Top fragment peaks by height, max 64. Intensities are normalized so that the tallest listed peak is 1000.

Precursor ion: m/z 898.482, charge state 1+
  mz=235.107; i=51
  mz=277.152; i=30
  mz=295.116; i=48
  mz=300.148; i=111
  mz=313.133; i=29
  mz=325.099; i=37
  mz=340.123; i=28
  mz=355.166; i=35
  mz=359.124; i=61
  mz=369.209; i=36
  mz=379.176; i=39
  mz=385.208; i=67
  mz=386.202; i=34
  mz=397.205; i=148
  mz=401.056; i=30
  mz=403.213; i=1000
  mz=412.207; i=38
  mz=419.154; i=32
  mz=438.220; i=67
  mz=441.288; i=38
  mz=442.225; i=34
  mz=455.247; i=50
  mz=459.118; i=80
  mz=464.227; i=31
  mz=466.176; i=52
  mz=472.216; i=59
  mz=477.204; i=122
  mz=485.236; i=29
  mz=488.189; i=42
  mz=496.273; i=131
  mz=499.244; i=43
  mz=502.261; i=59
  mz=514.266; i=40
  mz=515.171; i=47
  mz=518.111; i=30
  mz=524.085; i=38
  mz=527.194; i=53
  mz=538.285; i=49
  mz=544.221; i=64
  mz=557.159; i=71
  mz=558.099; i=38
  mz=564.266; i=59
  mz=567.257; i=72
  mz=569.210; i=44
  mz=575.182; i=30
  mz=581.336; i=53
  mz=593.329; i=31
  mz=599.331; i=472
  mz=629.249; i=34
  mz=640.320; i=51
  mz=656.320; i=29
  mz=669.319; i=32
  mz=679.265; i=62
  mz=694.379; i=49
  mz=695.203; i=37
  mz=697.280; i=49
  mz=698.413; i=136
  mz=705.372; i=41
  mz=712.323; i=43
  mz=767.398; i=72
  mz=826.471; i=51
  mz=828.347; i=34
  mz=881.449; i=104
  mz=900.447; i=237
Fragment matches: 403.213 = y4 | 599.331 = y6 | 397.205 = b4 | 698.413 = y7 | 496.273 = b5 | 300.148 = b3 | 881.449 = parent-NH3 | 767.398 = b8 | 385.208 = y4-H2O | 581.336 = y6-H2O | 369.209 = a4 | 593.329 = b6
ID: AEVPVPSSL [0.99]
Molecular formula: C40H67N9O14; Explained intensity: 48%; Bonds covered: 6 of 8; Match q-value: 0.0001; Species: Homo sapiens; Residues the ladder does not order: A1-E2

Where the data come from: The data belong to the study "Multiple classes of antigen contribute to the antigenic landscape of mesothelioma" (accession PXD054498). This sample is of Homo sapiens origin. Sample details: material: pleural effusion cells; clinical group: epithelioid malignant pleural mesothelioma; extract: HLA class I peptides (W6/32 immunoprecipitation). Peptides analyzed as is, no protease digest. MS/MS acquired on Bruker Daltonics timsTOF series.